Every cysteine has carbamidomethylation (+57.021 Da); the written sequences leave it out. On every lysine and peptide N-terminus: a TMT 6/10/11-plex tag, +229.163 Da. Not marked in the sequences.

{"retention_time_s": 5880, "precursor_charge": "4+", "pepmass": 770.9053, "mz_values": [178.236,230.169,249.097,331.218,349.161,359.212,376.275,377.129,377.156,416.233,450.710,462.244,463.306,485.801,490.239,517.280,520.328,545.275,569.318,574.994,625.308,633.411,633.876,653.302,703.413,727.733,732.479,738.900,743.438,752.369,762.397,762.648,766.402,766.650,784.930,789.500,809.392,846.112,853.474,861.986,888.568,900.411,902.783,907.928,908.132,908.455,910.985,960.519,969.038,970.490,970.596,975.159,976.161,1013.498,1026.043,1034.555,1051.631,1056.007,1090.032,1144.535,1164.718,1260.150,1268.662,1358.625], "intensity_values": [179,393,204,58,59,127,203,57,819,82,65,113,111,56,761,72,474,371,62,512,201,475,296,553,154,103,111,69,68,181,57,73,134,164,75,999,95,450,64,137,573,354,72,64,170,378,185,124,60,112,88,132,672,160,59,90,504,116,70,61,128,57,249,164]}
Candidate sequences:
1. EGEPEELMVDNWRPAQPLNNRK (probable, 90%)
Mods: only the fixed ones
Molecular formula: C128[13C]8H216N36[15N]2O41S
Theoretical neutral mass: 3079.5915 Da
Bond coverage: 10 of 21
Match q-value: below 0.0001
Source protein: Carbonic anhydrase (CA2, A0ABI7XXQ5)
Position in protein: 236-257
Protein's organism: Felis catus
Measured neutral mass: 3079.592 Da
Order not fixed by the main ion series: P4-E6, V9-D10, N11-R13, P14-Q16, P17-R21
Peaks accounted for: [(376.28, "y1"), (970.60, "y6"), (485.80, "y6++"), (633.88, "y9++"), (861.99, "y12++"), (574.99, "y12+++"), (969.04, "y14++"), (1034.56, "y15++"), (727.73, "y16+++"), (1268.66, "y19++"), (846.11, "y19+++"), (908.13, "y21+++"), (359.21, "b1"), (416.23, "b2"), (545.28, "b3"), (900.41, "b6"), (1013.50, "b7"), (1144.54, "b8"), (1358.63, "b10"), (907.93, "b13++"), (1056.01, "b16++"), (743.44, "y4-NH3"), (703.41, "y10-NH3++"), (853.47, "y12-NH3++"), (910.99, "y13-NH3++"), (960.52, "y14-NH3++"), (1026.04, "y15-NH3++"), (1260.15, "y19-NH3++"), (331.22, "a1"), (517.28, "a3"), (766.40, "prec-H2O++++"), (766.65, "prec-NH3++++"), (230.17, "intact tag")]

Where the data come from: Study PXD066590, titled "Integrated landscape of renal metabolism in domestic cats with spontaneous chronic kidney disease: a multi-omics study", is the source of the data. Taxonomy: Felis catus. Recorded for this sample: material: kidney cortex. Enzyme: trypsin. The peptides were measured on Orbitrap Fusion Lumos.